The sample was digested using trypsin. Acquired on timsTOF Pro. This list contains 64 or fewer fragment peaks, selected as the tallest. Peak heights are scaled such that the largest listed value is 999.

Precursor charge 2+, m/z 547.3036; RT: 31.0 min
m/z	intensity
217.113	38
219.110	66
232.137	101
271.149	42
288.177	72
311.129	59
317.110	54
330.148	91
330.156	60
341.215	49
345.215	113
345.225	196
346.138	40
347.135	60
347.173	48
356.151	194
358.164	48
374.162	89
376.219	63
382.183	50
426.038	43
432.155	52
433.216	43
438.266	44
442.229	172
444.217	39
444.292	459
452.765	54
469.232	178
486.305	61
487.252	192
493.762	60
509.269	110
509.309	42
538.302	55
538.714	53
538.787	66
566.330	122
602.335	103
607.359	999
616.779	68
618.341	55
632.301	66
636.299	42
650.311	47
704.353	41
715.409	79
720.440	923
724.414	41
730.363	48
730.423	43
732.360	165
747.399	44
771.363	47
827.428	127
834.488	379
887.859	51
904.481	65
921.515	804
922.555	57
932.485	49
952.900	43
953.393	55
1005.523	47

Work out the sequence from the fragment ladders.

Precursor record: m/z 547.3036 | charge 2+ | neutral mass 1092.593 Da.

y series, C-terminal end first, starting from the mass of water plus a proton (19.018):
y2 232.137: +213.119 = possibly G + R, or N + V (order not shown)
y3 345.225: +113.088 = L/I
y4 444.292: +99.067 = V
y5 607.359: +163.067 = Y
y6 720.440: +113.081 = L/I
y7 834.488: +114.048 = N
y8 921.515: +87.027 = S
Delta mass, final y ion to intact peptide (MH+): 172.08 = possibly A + T (order not shown)

Reading the b ions from the N-terminus, with a proton (1.007) as the start:
b 374.162: +373.155 = an open gap
b 487.252: +113.090 = L/I
b 650.311: +163.059 = Y

Partial sequence: {172.08}SNLYVL{213.119}. L = Leu or Ile.

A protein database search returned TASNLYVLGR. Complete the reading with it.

TA weighs 172.085, for the gap of 172.08.
GR weighs 213.123, for the gap of 213.119.
Calculated mass 1092.593 Da; observed 1092.593 Da.

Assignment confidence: confident, 99%
Ion assignments:
232.137  y2
345.225  y3
444.292  y4
607.359  y5
720.440  y6
834.488  y7
921.515  y8
374.162  b4
487.252  b5
650.311  b6
904.481  y8-17
356.151  b4-18
469.232  b5-18
632.301  b6-18
732.360  b7-17
538.302  precursor-18^2
538.787  precursor-17^2